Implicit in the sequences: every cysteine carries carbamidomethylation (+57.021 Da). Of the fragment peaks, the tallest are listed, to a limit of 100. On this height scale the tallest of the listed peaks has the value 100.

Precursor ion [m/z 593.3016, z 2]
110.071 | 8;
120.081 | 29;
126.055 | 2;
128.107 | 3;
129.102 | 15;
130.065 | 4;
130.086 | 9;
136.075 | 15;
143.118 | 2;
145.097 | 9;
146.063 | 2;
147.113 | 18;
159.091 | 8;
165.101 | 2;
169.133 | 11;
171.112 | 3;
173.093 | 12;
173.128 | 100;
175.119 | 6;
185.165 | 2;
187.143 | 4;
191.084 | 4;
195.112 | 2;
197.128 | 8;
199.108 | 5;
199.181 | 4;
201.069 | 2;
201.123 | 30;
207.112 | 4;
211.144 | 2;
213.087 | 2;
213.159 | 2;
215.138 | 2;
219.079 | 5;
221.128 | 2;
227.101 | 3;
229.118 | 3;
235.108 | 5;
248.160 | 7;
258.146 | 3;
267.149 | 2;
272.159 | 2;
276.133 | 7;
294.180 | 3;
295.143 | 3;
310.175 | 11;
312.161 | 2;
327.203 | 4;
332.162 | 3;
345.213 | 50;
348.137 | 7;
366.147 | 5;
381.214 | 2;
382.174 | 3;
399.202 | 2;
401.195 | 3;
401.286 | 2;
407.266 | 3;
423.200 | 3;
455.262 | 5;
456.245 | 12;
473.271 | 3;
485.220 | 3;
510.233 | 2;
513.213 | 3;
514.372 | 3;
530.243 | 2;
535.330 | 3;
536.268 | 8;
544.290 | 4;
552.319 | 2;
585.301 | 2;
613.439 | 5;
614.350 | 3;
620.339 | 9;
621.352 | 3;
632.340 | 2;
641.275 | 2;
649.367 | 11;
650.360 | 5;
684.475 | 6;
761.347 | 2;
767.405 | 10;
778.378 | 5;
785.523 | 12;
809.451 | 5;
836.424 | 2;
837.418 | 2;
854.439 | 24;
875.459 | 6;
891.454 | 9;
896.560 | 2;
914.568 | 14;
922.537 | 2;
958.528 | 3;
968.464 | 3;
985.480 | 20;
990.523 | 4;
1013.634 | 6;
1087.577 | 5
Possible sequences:
* SIMSFFQPTK	secure
Formula: C55H84N12O15S
Calculated mass: 1184.5900 Da
Annotated peaks: {"F immonium": 120.081, "y1-H2O": 129.102, "y1-NH3": 130.086, "y1": 147.113, "int PT-CO": 171.112, "a2": 173.128, "int MS-CO": 191.084, "int PT": 199.108, "int MS-H2O": 201.069, "b2": 201.123, "int SF-CO": 207.112, "int MS": 219.079, "int SF": 235.108, "y2": 248.160, "int FF-CO": 267.149, "int FQ": 276.133, "int FF": 295.143, "y3-H2O": 327.203, "b3": 332.162, "y3": 345.213, "int MSF-H2O": 348.137, "int MSF": 366.147, "int SFF": 382.174, "int FFQ": 423.200, "y4-H2O": 455.262, "y4-NH3": 456.245, "y4": 473.271, "int SFFQ": 510.233, "int MSFF": 513.213, "y5": 620.339, "y6": 767.405, "y7-H2O": 836.424, "y7-NH3": 837.418, "y7": 854.439, "y8": 985.480}
Looks chimeric with: TAVETAVLLLR (2+), giving b2 173.093, y1 175.119, b3 272.159, y3 401.286, y4 514.372, y5 613.439, y6 684.475, y7 785.523, y8 914.568, y9 1013.634

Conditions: Organism of origin: Mus musculus. Proteins were subjected to digestion with trypsin. MS instrument: Orbitrap Exploris 480 | fragmentation: HCD.